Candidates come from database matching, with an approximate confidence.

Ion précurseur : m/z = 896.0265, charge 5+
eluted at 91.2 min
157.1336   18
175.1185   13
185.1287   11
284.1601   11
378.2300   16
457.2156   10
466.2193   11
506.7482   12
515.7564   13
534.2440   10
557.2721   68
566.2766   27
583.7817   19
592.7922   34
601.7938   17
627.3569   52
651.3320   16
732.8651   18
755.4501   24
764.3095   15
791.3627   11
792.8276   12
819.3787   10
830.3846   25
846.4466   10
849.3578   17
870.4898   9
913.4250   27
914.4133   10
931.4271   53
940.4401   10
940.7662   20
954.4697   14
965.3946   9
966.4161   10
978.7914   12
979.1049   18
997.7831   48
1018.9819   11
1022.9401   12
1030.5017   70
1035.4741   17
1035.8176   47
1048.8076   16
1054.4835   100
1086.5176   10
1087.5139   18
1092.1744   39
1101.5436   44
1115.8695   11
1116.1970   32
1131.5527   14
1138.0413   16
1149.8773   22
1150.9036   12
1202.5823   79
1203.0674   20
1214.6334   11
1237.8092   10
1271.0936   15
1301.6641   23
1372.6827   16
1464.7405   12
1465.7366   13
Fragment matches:
175.12 → y1 +R
627.36 → y5
755.45 → y6 +K
378.23 → y6(2+)
870.49 → y7 +D
1101.54 → y9 +AC(cam)
1214.63 → y10 +I
1301.66 → y11 +S
651.33 → y11(2+)
1464.74 → y12 +Y
732.87 → y12(2+)
954.47 → y16(2+)
1018.98 → y17(2+) +E
1087.51 → y18(2+) +H
1138.04 → y19(2+) +T
1271.09 → y21(2+) +HE
940.44 → y23(3+) +MF
978.79 → y24(3+) +D
997.78 → y25(3+) +G
1035.47 → y26(3+) +I
1054.48 → y27(3+) +G
1092.17 → y28(3+) +I
1115.87 → y29(3+) +A
185.13 → b2 +AL
830.38 → b7
931.43 → b8 +T
466.22 → b8(2+)
1030.50 → b9 +V
515.76 → b9(2+)
1131.55 → b10 +T
566.28 → b10(2+)
1202.58 → b11 +A
601.79 → b11(2+)
1372.68 → b13 +IG
913.43 → b8-H2O
914.41 → b8-NH3
457.22 → b8-H2O(2+)
506.75 → b9-H2O(2+)
557.27 → b10-H2O(2+)
592.79 → b11-H2O(2+)
157.13 → a2
940.77 → y23(3+) iso1
1035.82 → y26(3+) iso1
1116.20 → y29(3+) iso1
1465.74 → y12 iso1
Likeliest peptide: ALC(cam)DRDVTVTAIGIGDMFHETHESENLYSIAC(cam)DKPQQVR
Confidence in the match: 99%
Calculated mass: 4475.0944 Da; Precursor error: +0.4 ppm; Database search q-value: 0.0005

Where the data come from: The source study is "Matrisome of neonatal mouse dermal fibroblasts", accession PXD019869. Source organism: Mus musculus. Recorded for this sample: material: extracellular matrix deposited by neonatal dermal fibroblasts; genotype: wild type; extract: decellularized matrix, urea solubilized, deglycosylated, Lys-C/trypsin digest. The digest was prepared with trypsin. Instrument used: LTQ Orbitrap Velos.